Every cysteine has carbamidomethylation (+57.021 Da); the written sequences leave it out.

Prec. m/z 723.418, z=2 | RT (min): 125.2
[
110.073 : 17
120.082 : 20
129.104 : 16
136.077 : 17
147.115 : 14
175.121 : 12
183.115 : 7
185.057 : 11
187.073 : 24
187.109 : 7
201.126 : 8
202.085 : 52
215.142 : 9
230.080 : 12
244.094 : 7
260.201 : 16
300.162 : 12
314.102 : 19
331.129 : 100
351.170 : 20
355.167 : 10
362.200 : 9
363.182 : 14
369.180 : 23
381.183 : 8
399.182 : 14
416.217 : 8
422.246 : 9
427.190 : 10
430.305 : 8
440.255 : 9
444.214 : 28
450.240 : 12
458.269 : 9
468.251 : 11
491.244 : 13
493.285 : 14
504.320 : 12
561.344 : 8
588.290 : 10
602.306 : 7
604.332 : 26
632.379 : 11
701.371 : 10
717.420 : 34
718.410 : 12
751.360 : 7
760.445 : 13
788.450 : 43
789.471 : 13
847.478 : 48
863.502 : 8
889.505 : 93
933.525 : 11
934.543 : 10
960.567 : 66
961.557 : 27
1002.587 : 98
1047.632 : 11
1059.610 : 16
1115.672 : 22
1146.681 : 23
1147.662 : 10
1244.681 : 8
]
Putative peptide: EGLSVLSQAMAVIK (confidence 0.99)
Elemental formula: C63H112N16O20S
Theoretical neutral mass: 1444.7960 Da
Explained intensity: 24%
Residues whose order the peaks leave open: E1-G2, A11-V12
Peak annotations: 129.104 -> y1-H2O, 147.115 -> y1, 187.073 -> b2, 260.201 -> y2, 300.162 -> b3, 369.180 -> b4-H2O, 430.305 -> y4, 468.251 -> b5-H2O, 561.344 -> y5, 632.379 -> y6, 760.445 -> y7, 847.478 -> y8, 960.567 -> y9, 1059.610 -> y10, 1146.681 -> y11

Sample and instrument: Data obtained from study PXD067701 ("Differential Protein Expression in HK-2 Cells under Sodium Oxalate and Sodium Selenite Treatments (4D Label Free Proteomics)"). The specimen is from Homo sapiens. Conditions of this sample: strain: HK-2; material: cells. Digestion protease: trypsin. Which instrument and fragmentation? Q Exactive and HCD.